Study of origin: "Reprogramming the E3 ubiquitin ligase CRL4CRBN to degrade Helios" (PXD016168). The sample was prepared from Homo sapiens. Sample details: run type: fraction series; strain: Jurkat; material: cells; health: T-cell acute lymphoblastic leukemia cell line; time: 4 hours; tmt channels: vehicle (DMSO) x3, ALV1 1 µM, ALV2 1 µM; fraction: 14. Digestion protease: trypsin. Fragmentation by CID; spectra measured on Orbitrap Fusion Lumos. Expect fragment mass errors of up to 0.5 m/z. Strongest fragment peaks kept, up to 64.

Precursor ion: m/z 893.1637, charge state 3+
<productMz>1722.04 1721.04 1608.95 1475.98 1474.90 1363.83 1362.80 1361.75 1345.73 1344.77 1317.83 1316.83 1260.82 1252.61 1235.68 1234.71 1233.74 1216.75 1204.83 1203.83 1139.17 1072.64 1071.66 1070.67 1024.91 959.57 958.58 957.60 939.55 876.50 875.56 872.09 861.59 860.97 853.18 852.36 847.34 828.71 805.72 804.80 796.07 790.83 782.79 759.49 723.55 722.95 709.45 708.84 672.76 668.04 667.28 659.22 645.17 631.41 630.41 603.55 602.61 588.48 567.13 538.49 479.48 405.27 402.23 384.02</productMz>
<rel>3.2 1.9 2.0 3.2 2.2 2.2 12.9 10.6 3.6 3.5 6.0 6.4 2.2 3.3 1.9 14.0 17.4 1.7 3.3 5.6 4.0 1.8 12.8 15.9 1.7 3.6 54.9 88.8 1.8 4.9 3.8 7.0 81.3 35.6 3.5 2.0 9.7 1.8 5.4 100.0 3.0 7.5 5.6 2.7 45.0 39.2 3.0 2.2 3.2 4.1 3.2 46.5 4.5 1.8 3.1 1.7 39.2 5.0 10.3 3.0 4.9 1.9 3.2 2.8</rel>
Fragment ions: y3 +QVR 402.23, y5 +LD 630.41, y6 +E 759.49, y8 +PT 957.60, y8++ 479.48, y9 +I 1070.67, y10 +Y 1233.74, y11 +Q 1361.75, y12 +I 1474.90, b4 828.71, b6++ +SC[Carbamidomethyl] 538.49, b7++ +G 567.13, b8 +A 1203.83, b8++ 602.61, b9 +I 1316.83, b9++ 659.22, b10++ +Q 722.95, b11++ +Y 804.80, b12 +I 1721.04, b12++ 860.97, y11-NH3 1344.77, y8 isotope 958.58, y9 isotope 1071.66, b8 isotope 1204.83, y10 isotope 1234.71, b9 isotope 1317.83, y11-NH3 isotope 1345.73
Potential peptides:
* [TMT6plex]-K[TMT6plex]VAASC[Carbamidomethyl]GAIQYIPTELDQVR [very high]
Modified residues: a TMT 6/10/11-plex tag on the N-terminus, a TMT 6/10/11-plex tag on K1 and carbamidomethylation on C6; Elemental formula: C112[13C]8H199N29[15N]2O35S; Precursor mass error: +0.7 ppm; Backbone bonds with an ion: 11 of 19; Species: Homo sapiens